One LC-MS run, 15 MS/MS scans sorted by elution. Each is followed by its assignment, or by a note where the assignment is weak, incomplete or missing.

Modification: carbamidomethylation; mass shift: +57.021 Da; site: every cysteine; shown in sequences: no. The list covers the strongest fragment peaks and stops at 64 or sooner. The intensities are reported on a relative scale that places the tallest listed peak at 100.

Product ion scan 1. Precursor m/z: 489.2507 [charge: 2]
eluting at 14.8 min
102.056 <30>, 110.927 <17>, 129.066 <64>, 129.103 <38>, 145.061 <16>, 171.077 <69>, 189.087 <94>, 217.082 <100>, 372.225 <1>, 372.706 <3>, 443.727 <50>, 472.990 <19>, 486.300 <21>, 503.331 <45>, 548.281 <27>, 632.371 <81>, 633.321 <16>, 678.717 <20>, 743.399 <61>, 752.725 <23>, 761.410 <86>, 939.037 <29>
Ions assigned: 503.331 y4+, 632.371 y5+, 761.410 y6+, 217.082 b2+, 129.103 y1-H2O+, 486.300 y4-NH3+, 743.399 y6-H2O+, 189.087 a2+, 102.056 imm(E)
Best candidate: TDEESLRK, probability 85%

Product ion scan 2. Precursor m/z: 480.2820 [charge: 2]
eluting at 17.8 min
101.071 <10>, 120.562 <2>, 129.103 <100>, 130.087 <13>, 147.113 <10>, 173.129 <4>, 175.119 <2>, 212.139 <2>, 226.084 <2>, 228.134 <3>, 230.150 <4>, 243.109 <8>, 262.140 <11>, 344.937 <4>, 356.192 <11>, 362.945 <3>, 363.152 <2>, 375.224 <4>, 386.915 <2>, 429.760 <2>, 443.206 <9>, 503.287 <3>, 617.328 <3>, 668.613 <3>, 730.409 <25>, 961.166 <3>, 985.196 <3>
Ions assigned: 147.113 y1+, 262.140 y2+, 375.224 y3+, 503.287 y4+, 617.328 y5+, 730.409 y6+, 429.760 y7++, 230.150 b2+, 129.103 y1-H2O+, 130.087 y1-NH3+, 212.139 b2-H2O+, 356.192 int(LNQ), 101.071 imm(Q)
Best candidate: TKLNQIDK, probability 99%

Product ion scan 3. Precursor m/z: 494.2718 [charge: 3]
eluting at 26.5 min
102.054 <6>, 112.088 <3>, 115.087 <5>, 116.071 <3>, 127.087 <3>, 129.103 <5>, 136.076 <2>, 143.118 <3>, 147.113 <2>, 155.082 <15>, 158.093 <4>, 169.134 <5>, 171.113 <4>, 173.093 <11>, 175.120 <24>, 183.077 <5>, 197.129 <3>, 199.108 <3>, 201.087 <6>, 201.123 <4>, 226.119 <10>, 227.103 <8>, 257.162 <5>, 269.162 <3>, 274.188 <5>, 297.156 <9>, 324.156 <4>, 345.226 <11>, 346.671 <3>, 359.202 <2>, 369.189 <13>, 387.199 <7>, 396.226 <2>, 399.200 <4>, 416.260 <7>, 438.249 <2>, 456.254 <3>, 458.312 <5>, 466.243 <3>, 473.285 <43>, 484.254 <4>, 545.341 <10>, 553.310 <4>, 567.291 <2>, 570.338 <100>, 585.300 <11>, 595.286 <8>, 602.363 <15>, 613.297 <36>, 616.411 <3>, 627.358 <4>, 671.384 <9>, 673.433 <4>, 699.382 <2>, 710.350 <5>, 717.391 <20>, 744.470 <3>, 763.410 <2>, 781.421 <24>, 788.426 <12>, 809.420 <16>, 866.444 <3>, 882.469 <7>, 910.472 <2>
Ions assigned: none
Best candidate: not identified
Some peaks fit a peptide that may have been co-isolated: ETRPEPVTPGAAVR, 3+, precursor 493.94. Ions: 175.120 y1+, 274.188 y2+, 345.226 y3+, 387.199 b3+, 416.260 y4+, 473.285 y5+, 484.254 b4+, 570.338 y6+, 613.297 b5+, 671.384 y7+, 710.350 b6+, 809.420 b7+

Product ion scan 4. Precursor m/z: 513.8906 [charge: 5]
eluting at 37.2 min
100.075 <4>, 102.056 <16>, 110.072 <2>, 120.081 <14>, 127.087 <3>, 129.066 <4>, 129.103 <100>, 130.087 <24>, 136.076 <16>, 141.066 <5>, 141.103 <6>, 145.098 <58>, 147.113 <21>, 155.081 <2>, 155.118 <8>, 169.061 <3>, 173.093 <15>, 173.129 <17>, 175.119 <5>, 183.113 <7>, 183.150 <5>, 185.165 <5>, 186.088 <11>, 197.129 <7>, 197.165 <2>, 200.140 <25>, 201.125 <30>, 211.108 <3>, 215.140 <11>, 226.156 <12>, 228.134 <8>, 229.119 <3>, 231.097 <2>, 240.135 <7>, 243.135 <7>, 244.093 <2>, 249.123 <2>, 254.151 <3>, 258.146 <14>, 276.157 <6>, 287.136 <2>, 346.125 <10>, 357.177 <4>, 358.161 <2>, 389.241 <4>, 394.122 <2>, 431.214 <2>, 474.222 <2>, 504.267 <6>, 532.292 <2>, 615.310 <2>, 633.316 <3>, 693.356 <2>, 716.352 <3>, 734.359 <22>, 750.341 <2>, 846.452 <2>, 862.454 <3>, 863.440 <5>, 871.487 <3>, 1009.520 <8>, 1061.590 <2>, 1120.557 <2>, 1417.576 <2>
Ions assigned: none
Best candidate: no confident match
Some peaks fit a peptide that may have been co-isolated: TANIEFKTEDIEK, 3+, precursor 513.27. Ions: 147.113 y1+, 173.093 b2+, 276.157 y2+, 287.136 b3+, 389.241 y3+, 504.267 y4+, 734.359 y6+, 862.454 y7+, 1009.520 y8+

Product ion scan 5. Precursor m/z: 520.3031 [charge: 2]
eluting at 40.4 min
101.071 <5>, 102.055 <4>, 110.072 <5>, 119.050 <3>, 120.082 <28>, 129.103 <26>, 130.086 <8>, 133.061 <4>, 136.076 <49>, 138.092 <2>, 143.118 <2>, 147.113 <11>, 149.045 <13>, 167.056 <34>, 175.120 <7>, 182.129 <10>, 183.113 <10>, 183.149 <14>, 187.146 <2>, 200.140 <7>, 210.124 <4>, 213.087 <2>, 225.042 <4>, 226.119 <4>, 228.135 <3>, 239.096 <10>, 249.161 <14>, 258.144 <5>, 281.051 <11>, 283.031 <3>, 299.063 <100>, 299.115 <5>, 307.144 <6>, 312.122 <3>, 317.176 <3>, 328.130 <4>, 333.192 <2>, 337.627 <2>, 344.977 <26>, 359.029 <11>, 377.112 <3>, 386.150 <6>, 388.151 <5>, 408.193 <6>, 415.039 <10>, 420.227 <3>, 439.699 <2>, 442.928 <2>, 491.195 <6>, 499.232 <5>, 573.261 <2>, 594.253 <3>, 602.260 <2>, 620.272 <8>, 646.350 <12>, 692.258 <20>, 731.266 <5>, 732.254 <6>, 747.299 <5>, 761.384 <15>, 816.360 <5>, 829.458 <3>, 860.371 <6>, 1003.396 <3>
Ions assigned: none
Best candidate: none found

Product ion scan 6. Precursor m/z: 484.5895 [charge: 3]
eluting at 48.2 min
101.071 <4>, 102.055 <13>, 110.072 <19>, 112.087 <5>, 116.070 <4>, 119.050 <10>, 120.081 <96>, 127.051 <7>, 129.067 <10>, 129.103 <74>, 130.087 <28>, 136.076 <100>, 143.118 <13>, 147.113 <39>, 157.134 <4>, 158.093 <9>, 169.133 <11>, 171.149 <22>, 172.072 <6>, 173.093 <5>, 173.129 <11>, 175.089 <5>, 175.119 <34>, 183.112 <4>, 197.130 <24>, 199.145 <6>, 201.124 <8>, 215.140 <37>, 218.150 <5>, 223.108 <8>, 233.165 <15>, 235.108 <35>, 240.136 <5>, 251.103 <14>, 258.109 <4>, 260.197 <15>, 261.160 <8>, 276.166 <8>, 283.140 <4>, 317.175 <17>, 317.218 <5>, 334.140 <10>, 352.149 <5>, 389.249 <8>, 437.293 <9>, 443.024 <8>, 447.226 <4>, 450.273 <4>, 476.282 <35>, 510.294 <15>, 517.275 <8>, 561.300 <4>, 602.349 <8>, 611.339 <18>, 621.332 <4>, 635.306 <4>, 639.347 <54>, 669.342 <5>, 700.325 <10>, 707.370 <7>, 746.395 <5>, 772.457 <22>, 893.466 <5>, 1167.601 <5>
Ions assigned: 175.119 y1+, 276.166 y2+, 389.249 y3+, 476.282 y4+, 639.347 y5+, 172.072 b2+, 700.325 b7+, 158.093 y1-NH3+, 621.332 y5-H2O+, 112.087 imm(R-NH3), 136.076 imm(Y)
Best candidate: GNDGKDLIYSLTR, probability 98%

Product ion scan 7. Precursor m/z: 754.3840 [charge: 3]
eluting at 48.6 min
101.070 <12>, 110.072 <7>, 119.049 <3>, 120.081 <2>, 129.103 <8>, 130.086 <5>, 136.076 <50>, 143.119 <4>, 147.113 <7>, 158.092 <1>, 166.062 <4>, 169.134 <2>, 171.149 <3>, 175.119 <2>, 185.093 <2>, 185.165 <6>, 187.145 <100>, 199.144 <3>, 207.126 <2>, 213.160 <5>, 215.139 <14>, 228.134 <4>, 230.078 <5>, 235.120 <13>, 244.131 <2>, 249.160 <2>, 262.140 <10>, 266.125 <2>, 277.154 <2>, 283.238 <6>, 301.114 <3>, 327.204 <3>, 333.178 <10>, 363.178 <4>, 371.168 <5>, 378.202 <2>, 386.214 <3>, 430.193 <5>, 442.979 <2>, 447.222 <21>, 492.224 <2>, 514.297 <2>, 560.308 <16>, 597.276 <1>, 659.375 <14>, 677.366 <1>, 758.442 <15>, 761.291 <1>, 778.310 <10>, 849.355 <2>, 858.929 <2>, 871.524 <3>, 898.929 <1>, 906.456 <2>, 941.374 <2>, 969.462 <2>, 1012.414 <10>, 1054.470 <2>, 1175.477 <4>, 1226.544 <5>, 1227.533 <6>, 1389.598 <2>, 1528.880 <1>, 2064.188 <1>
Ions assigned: none
Best candidate: no peptide assigned
Some peaks fit a peptide that may have been co-isolated: TIYAPHQENGDYIVVINADK, 3+, precursor 754.05. Ions: 147.113 y1+, 215.139 b2+, 262.140 y2+, 333.178 y3+, 378.202 b3+, 447.222 y4+, 560.308 y5+, 659.375 y6+, 758.442 y7+, 871.524 y8+, 1226.544 b11+, 1389.598 b12+

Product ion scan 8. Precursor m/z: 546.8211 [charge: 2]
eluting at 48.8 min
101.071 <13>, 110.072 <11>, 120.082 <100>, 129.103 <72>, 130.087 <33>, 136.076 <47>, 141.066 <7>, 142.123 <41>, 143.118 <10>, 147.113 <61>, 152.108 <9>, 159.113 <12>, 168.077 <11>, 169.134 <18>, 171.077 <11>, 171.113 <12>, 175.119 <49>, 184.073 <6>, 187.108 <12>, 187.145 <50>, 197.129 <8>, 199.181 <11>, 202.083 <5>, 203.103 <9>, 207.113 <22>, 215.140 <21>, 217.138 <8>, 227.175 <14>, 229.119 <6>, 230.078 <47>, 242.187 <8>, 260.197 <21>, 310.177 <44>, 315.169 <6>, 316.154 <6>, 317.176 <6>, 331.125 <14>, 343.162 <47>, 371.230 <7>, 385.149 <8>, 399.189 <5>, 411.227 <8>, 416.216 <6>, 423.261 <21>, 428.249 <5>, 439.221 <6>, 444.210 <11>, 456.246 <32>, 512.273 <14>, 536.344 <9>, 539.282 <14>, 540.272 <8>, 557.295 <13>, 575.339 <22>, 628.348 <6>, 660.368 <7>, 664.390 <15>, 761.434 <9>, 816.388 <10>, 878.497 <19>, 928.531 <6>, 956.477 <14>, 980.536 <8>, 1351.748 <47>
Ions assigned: 147.113 y1+, 260.197 y2+, 536.344 y4+, 331.125 b3+, 444.210 b4+, 557.295 b5+, 129.103 y1-H2O+, 130.087 y1-NH3+, 242.187 y2-H2O+, 539.282 b5-H2O+, 540.272 b5-NH3+, 416.216 a4+, 136.076 imm(Y)
Best candidate: NESIIYLIK, probability 70% or NSEIIYLIK, probability 5%
The order of two neighbouring residues is in doubt.

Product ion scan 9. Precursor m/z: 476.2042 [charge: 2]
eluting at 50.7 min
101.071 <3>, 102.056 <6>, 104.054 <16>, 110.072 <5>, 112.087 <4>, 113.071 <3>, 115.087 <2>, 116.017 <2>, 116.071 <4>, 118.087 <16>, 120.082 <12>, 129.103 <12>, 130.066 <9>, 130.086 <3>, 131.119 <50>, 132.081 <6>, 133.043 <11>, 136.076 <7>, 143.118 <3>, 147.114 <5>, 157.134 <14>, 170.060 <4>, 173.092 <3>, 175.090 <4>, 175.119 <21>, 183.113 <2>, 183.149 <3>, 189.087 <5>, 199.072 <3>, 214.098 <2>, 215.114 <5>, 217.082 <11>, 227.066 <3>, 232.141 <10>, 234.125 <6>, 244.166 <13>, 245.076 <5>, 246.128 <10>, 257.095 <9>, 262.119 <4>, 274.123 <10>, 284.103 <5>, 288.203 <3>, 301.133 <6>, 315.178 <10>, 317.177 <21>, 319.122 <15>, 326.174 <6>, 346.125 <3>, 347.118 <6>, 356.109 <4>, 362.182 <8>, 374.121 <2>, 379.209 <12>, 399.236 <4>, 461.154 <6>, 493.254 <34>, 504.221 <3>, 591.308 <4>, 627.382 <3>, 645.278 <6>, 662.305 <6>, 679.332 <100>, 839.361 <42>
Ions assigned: 118.087 y1+, 217.082 b2+, 346.125 b3+, 461.154 b4+, 199.072 b2-H2O+, 189.087 a2+, 102.056 imm(E), 104.054 imm(M)
Best candidate: SEEDEMIV, probability 30%
Likely interfering peptide: LCWNFGR, 2+, precursor 476.73. Ions: 175.119 y1+, 232.141 y2+, 274.123 b2+, 379.209 y3+, 493.254 y4+, 679.332 y5+, 839.361 y6+

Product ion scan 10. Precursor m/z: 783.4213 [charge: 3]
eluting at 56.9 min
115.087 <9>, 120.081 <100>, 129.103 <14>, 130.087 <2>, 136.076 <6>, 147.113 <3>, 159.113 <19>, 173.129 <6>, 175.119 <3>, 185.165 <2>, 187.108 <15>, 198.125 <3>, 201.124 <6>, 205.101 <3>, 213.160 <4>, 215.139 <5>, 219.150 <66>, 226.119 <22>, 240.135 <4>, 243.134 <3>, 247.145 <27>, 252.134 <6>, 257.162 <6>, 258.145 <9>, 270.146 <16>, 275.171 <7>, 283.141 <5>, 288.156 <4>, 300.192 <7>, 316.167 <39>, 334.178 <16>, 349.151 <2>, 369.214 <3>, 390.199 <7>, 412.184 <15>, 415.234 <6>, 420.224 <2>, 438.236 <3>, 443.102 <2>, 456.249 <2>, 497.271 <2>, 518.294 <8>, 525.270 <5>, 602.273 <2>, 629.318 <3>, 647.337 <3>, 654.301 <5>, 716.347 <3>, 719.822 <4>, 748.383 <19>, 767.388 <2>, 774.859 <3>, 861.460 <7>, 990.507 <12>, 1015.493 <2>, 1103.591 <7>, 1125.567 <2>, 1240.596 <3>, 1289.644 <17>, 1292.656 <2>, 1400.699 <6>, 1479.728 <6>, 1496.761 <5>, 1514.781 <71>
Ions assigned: none
Best candidate: no peptide assigned
Some peaks fit a peptide that may have been co-isolated: FVSVISSLPQGEIEITEKDQK, 3+, precursor 783.09. Ions: 147.113 y1+, 247.145 b2+, 275.171 y2+, 334.178 b3+, 390.199 y3+, 518.294 y4+, 647.337 y5+, 748.383 y6+, 990.507 y8+, 1103.591 y9+

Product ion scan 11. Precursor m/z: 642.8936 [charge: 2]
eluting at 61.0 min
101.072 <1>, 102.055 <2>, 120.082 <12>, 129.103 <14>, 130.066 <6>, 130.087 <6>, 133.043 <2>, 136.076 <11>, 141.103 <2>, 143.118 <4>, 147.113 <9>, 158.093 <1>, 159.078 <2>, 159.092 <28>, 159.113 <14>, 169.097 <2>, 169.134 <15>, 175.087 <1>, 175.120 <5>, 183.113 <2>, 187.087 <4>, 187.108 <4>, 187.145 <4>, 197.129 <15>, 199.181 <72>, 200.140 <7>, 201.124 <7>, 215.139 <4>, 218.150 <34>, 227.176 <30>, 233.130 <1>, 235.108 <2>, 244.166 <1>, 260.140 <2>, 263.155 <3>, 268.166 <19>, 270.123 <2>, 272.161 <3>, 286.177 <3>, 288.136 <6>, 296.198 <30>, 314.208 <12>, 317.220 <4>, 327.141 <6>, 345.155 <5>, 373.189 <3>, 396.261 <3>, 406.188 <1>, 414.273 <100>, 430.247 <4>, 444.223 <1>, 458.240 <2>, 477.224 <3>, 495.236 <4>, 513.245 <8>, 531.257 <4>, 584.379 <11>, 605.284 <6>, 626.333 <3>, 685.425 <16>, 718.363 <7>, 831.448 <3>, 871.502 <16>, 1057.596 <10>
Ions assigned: none
Best candidate: unknown
Some peaks fit a peptide that may have been co-isolated: IISVWTGIPVAK, 2+, precursor 642.39. Ions: 147.113 y1+, 218.150 y2+, 227.176 b2+, 314.208 b3+, 317.220 y3+, 414.273 y4+, 584.379 y6+, 685.425 y7+, 871.502 y8+

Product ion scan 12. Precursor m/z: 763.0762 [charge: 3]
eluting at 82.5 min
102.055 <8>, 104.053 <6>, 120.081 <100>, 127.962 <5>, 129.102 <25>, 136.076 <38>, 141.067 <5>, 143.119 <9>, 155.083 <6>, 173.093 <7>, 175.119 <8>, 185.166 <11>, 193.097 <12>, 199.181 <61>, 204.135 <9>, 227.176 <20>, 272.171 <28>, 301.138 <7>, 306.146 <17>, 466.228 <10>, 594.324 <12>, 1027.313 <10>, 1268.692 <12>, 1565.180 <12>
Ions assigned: none
Best candidate: no reliable match

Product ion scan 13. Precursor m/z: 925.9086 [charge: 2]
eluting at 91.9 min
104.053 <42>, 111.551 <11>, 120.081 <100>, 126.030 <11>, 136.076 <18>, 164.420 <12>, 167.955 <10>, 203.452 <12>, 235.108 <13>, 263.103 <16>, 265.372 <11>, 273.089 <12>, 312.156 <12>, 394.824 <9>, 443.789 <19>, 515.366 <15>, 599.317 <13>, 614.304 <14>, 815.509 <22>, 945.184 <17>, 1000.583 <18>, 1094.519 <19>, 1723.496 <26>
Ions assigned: none
Best candidate: no reliable match

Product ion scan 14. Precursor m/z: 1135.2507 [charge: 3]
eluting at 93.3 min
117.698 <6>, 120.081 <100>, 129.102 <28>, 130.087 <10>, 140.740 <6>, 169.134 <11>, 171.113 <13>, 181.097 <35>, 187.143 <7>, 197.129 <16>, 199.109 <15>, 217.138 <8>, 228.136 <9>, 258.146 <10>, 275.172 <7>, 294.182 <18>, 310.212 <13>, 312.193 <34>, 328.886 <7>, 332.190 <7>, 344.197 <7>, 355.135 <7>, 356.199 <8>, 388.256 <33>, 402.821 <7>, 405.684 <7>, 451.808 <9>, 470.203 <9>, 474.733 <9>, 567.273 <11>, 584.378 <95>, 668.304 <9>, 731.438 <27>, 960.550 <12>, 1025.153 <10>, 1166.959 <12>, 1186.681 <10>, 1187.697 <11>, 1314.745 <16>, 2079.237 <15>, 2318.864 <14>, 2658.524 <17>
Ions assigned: 275.172 y2+, 388.256 y3+, 584.378 y5+, 731.438 y6+, 1186.681 y10+, 1314.745 y11+, 668.304 b5+, 129.102 y1-H2O+, 130.087 y1-NH3+, 258.146 y2-NH3+, 169.134 int(PV-CO), 171.113 int(PT-CO), 181.097 int(PT-H2O), 197.129 int(PV), 199.109 int(PT), 228.136 int(LN), 294.182 int(LPT-H2O), 310.212 int(PVL), 312.193 int(LPT), 344.197 int(FPV), 120.081 imm(F)
Best candidate: FKNYDETLNDFFLPTIMQNLVEFPVLQK, probability 90%

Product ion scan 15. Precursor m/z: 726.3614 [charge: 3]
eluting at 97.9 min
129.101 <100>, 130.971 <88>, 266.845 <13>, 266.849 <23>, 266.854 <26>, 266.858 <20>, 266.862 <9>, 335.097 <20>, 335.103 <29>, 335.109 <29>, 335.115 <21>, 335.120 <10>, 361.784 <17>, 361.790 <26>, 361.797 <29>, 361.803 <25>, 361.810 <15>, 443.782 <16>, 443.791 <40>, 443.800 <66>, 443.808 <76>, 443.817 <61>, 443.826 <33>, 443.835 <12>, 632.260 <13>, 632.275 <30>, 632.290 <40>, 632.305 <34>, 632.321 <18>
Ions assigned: none
Best candidate: no confident match

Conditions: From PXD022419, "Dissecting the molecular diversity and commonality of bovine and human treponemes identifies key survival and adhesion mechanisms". The digestion used trypsin. Acquisition was done on Q Exactive.